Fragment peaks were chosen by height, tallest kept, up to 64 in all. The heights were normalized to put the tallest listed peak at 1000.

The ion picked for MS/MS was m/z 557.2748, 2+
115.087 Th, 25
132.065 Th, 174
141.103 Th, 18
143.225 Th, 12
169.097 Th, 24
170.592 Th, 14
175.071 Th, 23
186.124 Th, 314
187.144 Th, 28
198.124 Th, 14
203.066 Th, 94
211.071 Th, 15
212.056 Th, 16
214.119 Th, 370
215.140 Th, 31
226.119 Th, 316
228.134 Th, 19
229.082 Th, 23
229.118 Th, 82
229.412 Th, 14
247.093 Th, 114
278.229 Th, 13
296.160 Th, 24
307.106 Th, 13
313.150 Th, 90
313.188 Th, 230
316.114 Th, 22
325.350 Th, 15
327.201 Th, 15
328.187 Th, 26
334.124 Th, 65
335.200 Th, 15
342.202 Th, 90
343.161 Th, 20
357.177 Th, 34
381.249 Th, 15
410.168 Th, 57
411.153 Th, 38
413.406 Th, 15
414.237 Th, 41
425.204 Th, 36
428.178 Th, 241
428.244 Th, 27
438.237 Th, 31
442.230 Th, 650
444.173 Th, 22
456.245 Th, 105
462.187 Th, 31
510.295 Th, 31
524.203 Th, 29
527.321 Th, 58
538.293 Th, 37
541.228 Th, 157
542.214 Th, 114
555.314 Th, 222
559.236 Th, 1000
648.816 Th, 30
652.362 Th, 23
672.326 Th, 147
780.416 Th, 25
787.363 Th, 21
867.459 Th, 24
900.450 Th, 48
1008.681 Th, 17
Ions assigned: no ion series assigned
Possible peptides: no peptide assigned

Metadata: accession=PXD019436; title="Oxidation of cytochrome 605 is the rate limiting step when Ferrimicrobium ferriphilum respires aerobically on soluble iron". Sample organism: Ferrimicrobium acidiphilum DSM 19497. Sample conditions: strain: DSM 19497; material: cells. The digesting enzyme was trypsin. Fragmentation: HCD; instrument: Orbitrap Fusion.